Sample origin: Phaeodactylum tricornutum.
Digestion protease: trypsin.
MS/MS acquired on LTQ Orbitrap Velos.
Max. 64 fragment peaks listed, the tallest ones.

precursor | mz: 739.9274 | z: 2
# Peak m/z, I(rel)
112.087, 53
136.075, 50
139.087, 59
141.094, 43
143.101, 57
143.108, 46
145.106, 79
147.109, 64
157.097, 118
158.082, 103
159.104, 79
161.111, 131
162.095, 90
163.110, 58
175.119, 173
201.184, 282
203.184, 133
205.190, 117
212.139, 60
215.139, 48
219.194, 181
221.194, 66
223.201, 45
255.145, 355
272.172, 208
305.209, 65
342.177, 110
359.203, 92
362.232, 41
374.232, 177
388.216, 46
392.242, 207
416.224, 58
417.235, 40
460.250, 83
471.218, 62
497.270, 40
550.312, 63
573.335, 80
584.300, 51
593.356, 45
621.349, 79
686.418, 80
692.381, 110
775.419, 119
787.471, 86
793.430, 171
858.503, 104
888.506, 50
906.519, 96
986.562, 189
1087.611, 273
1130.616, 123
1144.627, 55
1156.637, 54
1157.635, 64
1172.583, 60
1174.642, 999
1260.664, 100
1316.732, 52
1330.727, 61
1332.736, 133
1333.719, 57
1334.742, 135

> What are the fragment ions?
112.087	Imm-R-NH3
175.119	y1
255.145	y2-NH3
272.172	y2
342.177	y3-NH3
359.203	y3
392.242	b1
460.250	y4
550.312	b3
573.335	y5
593.356	a4
621.349	b4
686.418	y6
692.381	b5
775.419	b6-H2O
787.471	y7
793.430	b6
858.503	y8
888.506	b7-H2O
906.519	b7
986.562	y10
1087.611	y11

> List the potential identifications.
(itraq8)-STGAATLLTSPR
Estimated confidence: 99%

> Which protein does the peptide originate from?
ABC transporter domain-containing protein (PTTT1_LOCUS23513, A0A8J9T3L7), residues 1443 to 1454.